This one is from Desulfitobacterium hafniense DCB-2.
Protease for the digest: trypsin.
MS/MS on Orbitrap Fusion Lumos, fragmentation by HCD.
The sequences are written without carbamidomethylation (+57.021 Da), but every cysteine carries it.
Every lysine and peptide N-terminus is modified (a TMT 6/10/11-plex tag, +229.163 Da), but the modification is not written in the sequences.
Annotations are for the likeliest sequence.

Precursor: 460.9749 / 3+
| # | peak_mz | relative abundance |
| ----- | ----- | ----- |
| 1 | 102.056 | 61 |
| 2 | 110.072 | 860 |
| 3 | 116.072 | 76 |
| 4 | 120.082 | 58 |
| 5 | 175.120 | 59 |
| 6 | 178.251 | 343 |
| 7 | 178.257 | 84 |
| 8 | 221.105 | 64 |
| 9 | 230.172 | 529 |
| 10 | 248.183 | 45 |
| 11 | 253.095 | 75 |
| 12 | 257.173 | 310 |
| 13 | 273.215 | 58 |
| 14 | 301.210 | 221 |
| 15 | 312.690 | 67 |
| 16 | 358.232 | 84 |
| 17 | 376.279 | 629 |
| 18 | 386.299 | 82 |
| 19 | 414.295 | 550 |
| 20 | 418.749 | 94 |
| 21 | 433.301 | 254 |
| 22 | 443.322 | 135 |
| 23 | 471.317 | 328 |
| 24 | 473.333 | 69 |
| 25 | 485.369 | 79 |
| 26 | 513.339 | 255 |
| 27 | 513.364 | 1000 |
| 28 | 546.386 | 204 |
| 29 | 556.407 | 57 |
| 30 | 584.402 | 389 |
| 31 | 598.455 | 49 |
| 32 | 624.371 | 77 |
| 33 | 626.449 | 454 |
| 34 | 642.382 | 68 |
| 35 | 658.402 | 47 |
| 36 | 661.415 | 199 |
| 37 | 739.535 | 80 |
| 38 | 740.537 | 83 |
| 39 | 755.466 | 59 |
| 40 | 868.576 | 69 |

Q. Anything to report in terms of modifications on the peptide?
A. No, none to report.

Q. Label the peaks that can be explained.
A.
376.28  y1 +K
513.34  y2 +H
257.17  y2^2
642.38  y3 +E
755.47  y4 +L
301.21  b1 +A
414.30  b2 +I
513.36  b3 +V
626.45  b4 +I
739.54  b5 +L
868.58  b6 +E
624.37  y3-H2O
312.69  y3-H2O^2
273.22  a1
386.30  a2
485.37  a3
598.46  a4
102.06  imm E
110.07  imm H
230.17  intact tag

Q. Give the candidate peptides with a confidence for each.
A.
  AIVILEHK (confident, 99%)